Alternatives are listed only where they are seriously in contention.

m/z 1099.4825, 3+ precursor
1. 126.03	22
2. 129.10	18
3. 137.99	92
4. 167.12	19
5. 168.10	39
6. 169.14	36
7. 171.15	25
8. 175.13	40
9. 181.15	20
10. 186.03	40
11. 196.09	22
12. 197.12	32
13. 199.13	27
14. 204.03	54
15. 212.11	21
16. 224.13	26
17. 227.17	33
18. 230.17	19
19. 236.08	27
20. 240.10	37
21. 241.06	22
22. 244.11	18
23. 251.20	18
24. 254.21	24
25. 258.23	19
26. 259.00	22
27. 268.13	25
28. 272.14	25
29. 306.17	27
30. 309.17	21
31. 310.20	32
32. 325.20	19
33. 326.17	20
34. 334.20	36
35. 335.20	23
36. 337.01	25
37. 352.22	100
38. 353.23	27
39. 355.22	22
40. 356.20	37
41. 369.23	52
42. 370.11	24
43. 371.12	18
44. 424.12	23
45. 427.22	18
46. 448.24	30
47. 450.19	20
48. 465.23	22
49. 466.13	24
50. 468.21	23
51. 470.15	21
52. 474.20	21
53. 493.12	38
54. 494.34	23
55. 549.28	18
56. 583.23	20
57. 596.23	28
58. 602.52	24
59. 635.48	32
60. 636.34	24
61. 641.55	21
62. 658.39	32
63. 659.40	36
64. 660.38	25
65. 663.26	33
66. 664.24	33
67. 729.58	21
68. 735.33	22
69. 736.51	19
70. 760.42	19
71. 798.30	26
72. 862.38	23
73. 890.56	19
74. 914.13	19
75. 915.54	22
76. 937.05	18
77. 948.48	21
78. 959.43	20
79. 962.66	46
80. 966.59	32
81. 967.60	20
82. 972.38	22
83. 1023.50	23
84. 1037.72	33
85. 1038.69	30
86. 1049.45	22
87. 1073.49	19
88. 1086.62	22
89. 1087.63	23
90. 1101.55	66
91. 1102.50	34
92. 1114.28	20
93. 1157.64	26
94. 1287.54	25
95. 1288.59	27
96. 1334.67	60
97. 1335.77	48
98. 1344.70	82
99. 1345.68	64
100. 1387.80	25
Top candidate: SSTPSS(ph)PTGTSSTDSGGQHLGWGEQQGQWLR
P(correct): 30%
Runners-up: SST(ph)PSSPTGTSSTDSGGQHLGWGEQQGQWLR 30%; SS(ph)TPSSPTGTSSTDSGGQHLGWGEQQGQWLR 10%; SSTPSSPTGTS(ph)STDSGGQHLGWGEQQGQWLR 5%; another sequence or form 25%
Too few site-determining ions to place the modification firmly.
Precursor neutral mass: 3295.426 Da
Peaks accounted for for the leading candidate: {"175.13": "y1 or b2", "355.22": "b4-H2O", "474.20": "y3", "602.52": "y4", "659.40": "y5", "729.58": "y12 2+", "890.56": "y15 2+", "915.54": "y7", "962.66": "y17 2+", "972.38": "b11-H3PO4", "1049.45": "b22-H3PO4 2+", "1101.55": "y9", "1102.50": "y9 13C", "1114.28": "y20 2+", "1157.64": "y21 2+", "1287.54": "y10 or y24 2+", "1344.70": "y11", "1345.68": "y11 13C"}

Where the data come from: The material is from Mus musculus. Run on Orbitrap Fusion Lumos. Low-resolution MS/MS; allow 0.5 m/z on fragment masses.